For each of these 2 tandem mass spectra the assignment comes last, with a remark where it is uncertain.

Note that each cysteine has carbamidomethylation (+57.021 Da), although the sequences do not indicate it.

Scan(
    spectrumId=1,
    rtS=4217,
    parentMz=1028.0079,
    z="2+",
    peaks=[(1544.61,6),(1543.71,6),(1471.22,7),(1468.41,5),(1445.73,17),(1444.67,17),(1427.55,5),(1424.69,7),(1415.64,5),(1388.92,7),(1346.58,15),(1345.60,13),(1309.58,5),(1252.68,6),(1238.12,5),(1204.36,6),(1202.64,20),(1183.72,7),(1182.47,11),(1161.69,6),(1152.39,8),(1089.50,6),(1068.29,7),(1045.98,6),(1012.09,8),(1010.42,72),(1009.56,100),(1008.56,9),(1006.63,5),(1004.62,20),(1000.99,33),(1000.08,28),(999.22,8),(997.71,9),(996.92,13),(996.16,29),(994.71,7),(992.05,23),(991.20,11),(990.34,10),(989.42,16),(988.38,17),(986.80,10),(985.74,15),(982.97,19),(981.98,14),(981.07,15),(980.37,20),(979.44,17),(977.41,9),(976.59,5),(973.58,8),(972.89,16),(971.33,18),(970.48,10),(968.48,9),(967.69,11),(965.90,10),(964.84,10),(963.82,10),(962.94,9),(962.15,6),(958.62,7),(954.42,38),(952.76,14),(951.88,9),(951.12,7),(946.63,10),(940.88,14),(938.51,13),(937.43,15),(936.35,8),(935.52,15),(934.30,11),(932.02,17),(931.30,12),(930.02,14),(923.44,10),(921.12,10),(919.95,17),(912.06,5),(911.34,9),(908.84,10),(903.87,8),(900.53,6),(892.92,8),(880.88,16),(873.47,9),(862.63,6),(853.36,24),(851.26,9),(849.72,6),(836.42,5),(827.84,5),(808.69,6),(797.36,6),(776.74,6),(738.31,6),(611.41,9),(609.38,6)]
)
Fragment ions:
609.38: y5
738.31: y6 +E
853.36: y7 +N(deam)
954.42: y8 +T
1182.47: y10 +DI
1345.60: y11 +Y
1444.67: y12 +V
1543.71: y13 +V
611.41: b7
873.47: b9 +VY
1202.64: b12 +DIT
836.42: y7-NH3
937.43: y8-NH3
1427.55: y12-NH3
970.48: b10-H2O
1445.73: y12 13C
1544.61: y13 13C
First choice: GAQAAIVVYDITN(deam)EESFAR
Reliability: very high
Chemical formula: C90H139N23O32; Species: Homo sapiens; Order taken from the database: G1-I6, D10-I11, E15-R19

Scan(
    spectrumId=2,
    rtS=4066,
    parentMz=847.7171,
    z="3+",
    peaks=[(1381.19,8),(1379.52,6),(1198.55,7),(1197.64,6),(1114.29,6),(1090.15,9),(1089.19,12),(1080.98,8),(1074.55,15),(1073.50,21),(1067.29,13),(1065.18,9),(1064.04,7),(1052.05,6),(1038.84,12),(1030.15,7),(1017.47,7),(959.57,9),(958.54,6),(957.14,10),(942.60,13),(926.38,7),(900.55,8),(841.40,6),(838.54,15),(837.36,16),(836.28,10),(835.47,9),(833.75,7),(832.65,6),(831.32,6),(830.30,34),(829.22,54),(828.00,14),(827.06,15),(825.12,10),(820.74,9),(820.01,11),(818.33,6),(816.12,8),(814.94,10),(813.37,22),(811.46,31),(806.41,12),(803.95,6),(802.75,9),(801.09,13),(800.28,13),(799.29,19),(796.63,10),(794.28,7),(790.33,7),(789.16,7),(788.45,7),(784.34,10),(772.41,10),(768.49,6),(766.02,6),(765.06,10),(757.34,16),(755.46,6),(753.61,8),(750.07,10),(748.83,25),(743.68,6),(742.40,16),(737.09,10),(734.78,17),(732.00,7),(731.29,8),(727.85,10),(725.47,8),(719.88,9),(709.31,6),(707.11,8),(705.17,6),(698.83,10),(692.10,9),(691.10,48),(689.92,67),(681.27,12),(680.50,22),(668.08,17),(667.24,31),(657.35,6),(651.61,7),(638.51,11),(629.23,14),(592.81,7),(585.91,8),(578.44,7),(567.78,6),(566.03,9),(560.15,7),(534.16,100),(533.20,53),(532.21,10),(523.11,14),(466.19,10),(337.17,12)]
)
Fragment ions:
466.19: y4
629.23: y5 +Y
742.40: y6 +L
813.37: y7 +A
942.60: y8 +E
734.78: y13++
657.35: b6
811.46: b8 +PG
958.54: b9 +F
1073.50: b10 +D
585.91: b11++ +P
765.06: b14++ +N(deam)QD
900.55: b17++ +AEA
957.14: b18++ +L
1038.84: b19++ +Y
1089.19: b20++ +T
1074.55: b10 13C
First choice: GSIHDFPGFDPN(deam)QDAEALYTAM(ox)K
Reliability: low
Competing matches: GSIHDFPGFDPNQ(deam)DAEALYTAM(ox)K - very low
Species: Homo sapiens

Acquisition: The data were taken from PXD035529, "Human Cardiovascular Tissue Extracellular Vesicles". Conditions of this sample: organism: Homo sapiens; material: aortic valve tissue extracellular vesicles. Protein digestion was performed with trypsin. Mass spectrometer: Orbitrap Fusion Lumos. Fragmentation method: CID. Fragment m/z values are accurate only to about 0.5.